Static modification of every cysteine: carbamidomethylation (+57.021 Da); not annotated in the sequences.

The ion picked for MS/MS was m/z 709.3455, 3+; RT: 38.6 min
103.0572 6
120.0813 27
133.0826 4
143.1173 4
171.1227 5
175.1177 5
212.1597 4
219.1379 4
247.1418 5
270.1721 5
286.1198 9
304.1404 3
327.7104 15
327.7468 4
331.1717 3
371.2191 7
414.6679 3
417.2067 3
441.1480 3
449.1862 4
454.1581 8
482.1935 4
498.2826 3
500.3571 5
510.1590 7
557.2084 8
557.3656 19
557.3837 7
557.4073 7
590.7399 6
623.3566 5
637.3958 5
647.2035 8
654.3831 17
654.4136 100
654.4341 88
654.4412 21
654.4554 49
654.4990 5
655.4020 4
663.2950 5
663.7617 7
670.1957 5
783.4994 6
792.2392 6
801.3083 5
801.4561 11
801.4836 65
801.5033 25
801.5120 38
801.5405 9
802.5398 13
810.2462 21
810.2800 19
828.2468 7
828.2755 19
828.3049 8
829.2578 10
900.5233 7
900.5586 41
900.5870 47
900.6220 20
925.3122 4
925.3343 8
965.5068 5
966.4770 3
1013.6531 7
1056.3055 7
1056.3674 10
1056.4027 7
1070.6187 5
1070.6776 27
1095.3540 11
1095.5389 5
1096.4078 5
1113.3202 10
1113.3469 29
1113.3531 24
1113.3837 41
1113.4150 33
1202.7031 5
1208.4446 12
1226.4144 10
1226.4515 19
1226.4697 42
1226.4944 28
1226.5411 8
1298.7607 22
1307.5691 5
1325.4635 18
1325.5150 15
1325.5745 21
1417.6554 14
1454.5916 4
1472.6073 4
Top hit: YGECCGTPMGIVFPGLVLR
Reliability: 99%
Formula: C94H148N24O26S3 | Monoisotopic mass: 2125.0159 Da | Matched intensity: 33% | Backbone bonds with an ion: 12 of 18 | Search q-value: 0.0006 | Neutral mass: 2125.015 Da
Assigned peaks:
* 654.4341 = y6
* 1226.4697 = b11
* 900.5586 = y8
* 1113.3837 = b10
* 120.0813 = imm. F
* 1070.6776 = y10
* 801.5033 = y7
* 1298.7607 = y12
* 810.2462 = b7-18
* 828.2755 = b7
* 1325.5150 = b12
* 1208.4446 = b11-18
* 1095.3540 = b10-18
* 1056.3674 = b9
* 557.3837 = y5
* 510.1590 = b4
* 1013.6531 = y9
* 670.1957 = b5
* 637.3958 = y6-17
* 175.1177 = y1
* 500.3571 = y4
* 1472.6073 = b13
* 925.3122 = b8
* 1454.5916 = b13-18

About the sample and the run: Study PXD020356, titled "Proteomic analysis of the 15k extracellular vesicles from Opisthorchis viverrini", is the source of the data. Sample origin: Opisthorchis viverrini. Experimental condition: material: extracellular vesicles pelleting at 15,000 g (microvesicles); extract: EV cargo (luminal) proteins. The protein sample was treated with trypsin for digestion. Tandem mass spectra were obtained on TripleTOF 6600.